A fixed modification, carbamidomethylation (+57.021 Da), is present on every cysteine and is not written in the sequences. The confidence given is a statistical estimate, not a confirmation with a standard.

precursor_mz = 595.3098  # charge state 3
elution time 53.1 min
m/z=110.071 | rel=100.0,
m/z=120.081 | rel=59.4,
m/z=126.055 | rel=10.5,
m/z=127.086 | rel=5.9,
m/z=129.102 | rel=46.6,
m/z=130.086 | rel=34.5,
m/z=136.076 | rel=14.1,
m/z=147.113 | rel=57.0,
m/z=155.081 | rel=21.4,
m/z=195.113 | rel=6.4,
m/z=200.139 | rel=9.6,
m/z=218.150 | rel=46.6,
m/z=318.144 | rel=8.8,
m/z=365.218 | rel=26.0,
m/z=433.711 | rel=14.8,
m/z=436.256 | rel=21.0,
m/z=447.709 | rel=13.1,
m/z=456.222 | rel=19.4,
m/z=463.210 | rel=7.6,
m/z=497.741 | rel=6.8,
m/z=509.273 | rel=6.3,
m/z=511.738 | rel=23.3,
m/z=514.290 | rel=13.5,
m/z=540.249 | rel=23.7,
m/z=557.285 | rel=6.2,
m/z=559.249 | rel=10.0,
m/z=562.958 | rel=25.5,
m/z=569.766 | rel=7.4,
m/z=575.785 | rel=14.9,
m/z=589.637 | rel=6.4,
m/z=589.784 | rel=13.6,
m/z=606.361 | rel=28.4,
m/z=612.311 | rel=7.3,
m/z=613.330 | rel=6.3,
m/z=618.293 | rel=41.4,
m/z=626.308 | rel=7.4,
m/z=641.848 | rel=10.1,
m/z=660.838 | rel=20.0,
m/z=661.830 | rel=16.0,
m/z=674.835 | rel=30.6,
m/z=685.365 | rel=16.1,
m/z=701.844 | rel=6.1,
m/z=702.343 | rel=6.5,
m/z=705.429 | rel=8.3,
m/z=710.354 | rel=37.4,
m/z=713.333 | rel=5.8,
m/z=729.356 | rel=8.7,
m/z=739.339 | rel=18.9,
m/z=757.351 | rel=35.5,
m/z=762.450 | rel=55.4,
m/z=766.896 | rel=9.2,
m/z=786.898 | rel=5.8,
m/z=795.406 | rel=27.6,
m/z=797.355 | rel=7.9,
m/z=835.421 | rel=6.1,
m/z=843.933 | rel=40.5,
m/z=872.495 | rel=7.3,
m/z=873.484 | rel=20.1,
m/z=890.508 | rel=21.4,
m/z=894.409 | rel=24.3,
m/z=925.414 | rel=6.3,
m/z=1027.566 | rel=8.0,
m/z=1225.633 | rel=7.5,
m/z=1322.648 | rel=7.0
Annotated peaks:
| m/z | ion |
|---|---|
| 147.113 | y1 |
| 218.150 | y2 |
| 365.218 | y3 |
| 436.256 | y4 |
| 606.361 | y6 |
| 705.429 | y7 |
| 762.450 | y8 |
| 890.508 | y9 |
| 1027.566 | y10 |
| 514.290 | y10++ |
| 641.848 | y13++ |
| 685.365 | y14++ |
| 766.896 | y15++ |
| 795.406 | y16++ |
| 843.933 | y17++ |
| 562.958 | y17+++ |
| 195.113 | b2 |
| 559.249 | b6 |
| 757.351 | b8 |
| 894.409 | b9 |
| 447.709 | b9++ |
| 511.738 | b10++ |
| 540.249 | b11++ |
| 589.784 | b12++ |
| 618.293 | b13++ |
| 674.835 | b14++ |
| 710.354 | b15++ |
| 129.102 | y1-H2O |
| 130.086 | y1-NH3 |
| 200.139 | y2-H2O |
| 873.484 | y9-NH3 |
| 786.898 | y16-NH3++ |
| 835.421 | y17-NH3++ |
| 739.339 | b8-H2O |
| 701.844 | b15-NH3++ |
| 729.356 | a8 |
| 589.637 | parent-NH3+++ |
| 127.086 | internal PG-CO |
| 155.081 | internal PG |
| 318.144 | internal PGY |
| 110.071 | H immonium |
| 120.081 | F immonium |
| 136.076 | Y immonium |
| 702.343 | b15-NH3++ M+1 |
Call: PPGYSGPTHQGVGLAFAK (prob. 0.99)
Elemental formula: C82H122N22O23
Calculated mass: 1782.9053 Da
Intensity explained: 85%
Bond coverage: 16 of 17
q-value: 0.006
Source protein: Cartilage oligomeric matrix protein (COMP, P49747)
Position in protein: 155-172
Order not fixed by the main ion series: P7-T8

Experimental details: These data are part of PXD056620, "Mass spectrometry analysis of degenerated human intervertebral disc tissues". Species sampled: Homo sapiens. Sample conditions: material: intervertebral disc; clinical group: degenerative disc disease. The sample was digested using trypsin. Instrument = Q Exactive HF; fragmentation = HCD.